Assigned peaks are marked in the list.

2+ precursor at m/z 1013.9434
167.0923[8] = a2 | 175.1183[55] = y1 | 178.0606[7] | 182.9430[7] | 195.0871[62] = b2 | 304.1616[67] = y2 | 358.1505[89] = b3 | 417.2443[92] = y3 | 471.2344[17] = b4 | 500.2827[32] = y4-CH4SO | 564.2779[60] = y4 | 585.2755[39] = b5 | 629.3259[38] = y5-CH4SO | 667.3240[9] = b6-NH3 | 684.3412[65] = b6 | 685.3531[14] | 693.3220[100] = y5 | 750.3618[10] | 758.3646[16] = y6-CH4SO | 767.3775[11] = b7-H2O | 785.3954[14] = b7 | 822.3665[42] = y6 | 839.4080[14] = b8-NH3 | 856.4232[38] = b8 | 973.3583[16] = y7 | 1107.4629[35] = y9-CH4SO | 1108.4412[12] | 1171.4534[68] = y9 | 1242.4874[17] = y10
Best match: GHYLNVTAPTC[Trioxidation]EEM[Oxidation]LER - 90%
Mods: trioxidation on C11 and oxidation on M14
Elemental formula: C83H131N23O32S2
Calculated monoisotopic mass: 2025.8772 Da
Error: -2.4 ppm
Bonds covered: 14 of 16
Observed mass: 2025.872 Da
Order taken from the database: G1-H2, P9-T10

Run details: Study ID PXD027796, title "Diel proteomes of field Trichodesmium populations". Recorded for this sample: organism: Trichodesmium; material: colonies of mixed morphology; setting: open ocean surface, subtropical Atlantic; extract: SDS protein extract, tryptic digest. Protease for the digest: trypsin. Measured on Q Exactive HF.